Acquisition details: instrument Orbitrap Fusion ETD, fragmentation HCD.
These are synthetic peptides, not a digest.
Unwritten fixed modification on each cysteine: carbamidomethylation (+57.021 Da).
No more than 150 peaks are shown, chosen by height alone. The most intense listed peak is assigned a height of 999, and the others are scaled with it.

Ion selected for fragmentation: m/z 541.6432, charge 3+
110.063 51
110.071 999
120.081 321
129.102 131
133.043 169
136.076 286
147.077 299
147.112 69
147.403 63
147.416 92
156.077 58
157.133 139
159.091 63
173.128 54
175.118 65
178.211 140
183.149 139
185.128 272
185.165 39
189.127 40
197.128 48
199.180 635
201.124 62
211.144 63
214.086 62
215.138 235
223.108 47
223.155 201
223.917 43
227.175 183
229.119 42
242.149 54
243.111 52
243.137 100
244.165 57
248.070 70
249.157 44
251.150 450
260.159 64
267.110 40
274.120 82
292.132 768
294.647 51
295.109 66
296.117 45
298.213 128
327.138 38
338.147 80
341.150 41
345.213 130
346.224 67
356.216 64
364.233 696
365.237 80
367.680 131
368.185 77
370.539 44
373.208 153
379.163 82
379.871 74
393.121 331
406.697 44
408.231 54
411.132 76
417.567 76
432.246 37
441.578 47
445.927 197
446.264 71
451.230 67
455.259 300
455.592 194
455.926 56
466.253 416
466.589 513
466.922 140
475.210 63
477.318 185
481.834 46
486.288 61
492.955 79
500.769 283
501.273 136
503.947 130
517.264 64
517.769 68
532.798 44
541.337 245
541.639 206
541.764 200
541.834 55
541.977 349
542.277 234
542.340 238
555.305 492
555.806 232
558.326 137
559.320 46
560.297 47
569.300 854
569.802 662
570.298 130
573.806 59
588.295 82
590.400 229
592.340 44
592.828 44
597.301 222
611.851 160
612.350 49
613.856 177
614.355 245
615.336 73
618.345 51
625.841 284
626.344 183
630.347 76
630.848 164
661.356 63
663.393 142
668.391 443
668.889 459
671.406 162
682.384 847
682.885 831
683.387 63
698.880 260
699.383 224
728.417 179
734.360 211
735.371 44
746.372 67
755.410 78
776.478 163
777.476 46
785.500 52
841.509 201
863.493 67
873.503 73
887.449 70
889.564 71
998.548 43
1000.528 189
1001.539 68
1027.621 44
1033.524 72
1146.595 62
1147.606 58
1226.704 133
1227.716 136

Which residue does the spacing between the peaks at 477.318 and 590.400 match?
Gap of 113.082 observed, consistent with residue mass 113.084 for leucine or isoleucine (L/I).

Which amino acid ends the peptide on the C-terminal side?
Glycine, written G.

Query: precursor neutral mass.
1621.908 Da, where the mass equals 3 times (m/z − 1.00728).

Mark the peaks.
110.071 -> imm(H) | 682.384 -> b11²⁺ | 682.885 -> b11²⁺ 13C | 364.233 -> b3 | 199.180 -> a2 | 466.589 -> y12³⁺ 13C | 466.253 -> y12³⁺ | 541.977 -> precursor³⁺ 13C | 147.077 -> y2 | 698.880 -> y12²⁺ | 614.355 -> b10²⁺ 13C | 590.400 -> b5 | 699.383 -> y12²⁺ 13C | 597.301 -> y6 | 734.360 -> y7 | 541.639 -> precursor³⁺ | 477.318 -> b4 | 227.175 -> b2 | 613.856 -> b10²⁺ | 776.478 -> b6 | 466.922 -> y12³⁺ 13C2 | 1227.716 -> b10 13C | 1226.704 -> b10 | 367.680 -> y7²⁺ | 503.947 -> y13³⁺ | 365.237 -> b3 13C | 338.147 -> internal-HAE | 755.410 -> y13²⁺ | 368.185 -> y7²⁺ 13C | 630.347 -> y11²⁺ | 1033.524 -> y9 | 889.564 -> b7 | 517.769 -> y9²⁺ 13C | 346.224 -> b3-H2O | 451.230 -> internal-IHAE | 517.264 -> y9²⁺ | 260.159 -> y3 | 159.091 -> imm(W) | 683.387 -> b11²⁺ 13C2 | 475.210 -> internal-HAEH | 1146.595 -> y10 | 573.806 -> y10²⁺ | 1147.606 -> y10 13C | 242.149 -> y3-H2O | 777.476 -> b6 13C | 735.371 -> y7 13C

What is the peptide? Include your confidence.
{"LLHLIWIHAEHLAG": 0.99}